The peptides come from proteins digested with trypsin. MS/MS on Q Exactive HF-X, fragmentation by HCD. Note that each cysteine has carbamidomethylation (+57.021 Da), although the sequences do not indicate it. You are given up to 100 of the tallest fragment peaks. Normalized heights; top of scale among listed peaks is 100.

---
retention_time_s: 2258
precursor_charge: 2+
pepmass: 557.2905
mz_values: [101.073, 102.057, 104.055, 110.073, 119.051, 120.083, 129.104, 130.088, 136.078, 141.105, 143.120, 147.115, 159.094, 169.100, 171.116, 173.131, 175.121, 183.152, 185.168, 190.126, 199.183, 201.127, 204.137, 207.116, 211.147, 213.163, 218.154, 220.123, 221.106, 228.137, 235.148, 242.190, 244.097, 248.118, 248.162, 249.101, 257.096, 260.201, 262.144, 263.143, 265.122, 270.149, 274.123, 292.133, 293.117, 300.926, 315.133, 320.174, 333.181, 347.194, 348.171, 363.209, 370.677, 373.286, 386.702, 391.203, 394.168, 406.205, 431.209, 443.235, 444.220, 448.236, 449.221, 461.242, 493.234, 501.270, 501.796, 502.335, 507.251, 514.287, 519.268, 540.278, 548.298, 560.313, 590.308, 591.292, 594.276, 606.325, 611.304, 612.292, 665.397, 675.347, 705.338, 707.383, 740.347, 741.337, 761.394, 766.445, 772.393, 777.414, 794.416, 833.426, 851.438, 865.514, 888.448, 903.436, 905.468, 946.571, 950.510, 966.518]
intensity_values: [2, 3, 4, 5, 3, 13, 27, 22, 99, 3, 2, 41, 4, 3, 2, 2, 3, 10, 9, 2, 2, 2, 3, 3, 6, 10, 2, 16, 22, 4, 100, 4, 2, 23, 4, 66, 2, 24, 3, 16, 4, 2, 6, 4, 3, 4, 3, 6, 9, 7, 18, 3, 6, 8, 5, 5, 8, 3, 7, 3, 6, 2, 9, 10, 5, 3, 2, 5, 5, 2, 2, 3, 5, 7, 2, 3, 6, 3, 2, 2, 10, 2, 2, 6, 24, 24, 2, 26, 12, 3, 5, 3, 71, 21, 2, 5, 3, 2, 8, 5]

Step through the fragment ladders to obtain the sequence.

Neutral precursor mass: 1112.566 Da, from m/z 557.2905 at charge 2+.

y series, C-terminal residue first, counted from water plus a proton (19.018):
y1 147.115: +128.097 = K
y2 262.144: +115.029 = D
y3 333.181: +71.037 = A
y4 461.242: +128.061 = Q
y5 560.313: +99.071 = V
y6 707.383: +147.070 = F
y7 794.416: +87.033 = S
y8 851.438: +57.022 = G
y9 950.510: +99.072 = V
Final y -> MH+: 163.06 = Y

This spectrum was matched to YVGSFVQADK, which has a computed mass of 1112.550 Da.

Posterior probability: 0.99
Fragment ions:
ion	m/z
imm(Q)	101.073
imm(F)	120.083
y1-H2O	129.104
y1-NH3	130.088
imm(Y)	136.078
y1	147.115
int(VQ)	228.137
a2	235.148
y2	262.144
b2	263.143
int(GSF-H2O)	274.123
int(GSF)	292.133
int(QAD)	315.133
y3	333.181
int(VGSF)	391.203
y4-H2O	443.235
y4-NH3	444.220
y4	461.242
y5	560.313
y6	707.383
y7	794.416
y8-H2O	833.426
y8	851.438
y9	950.510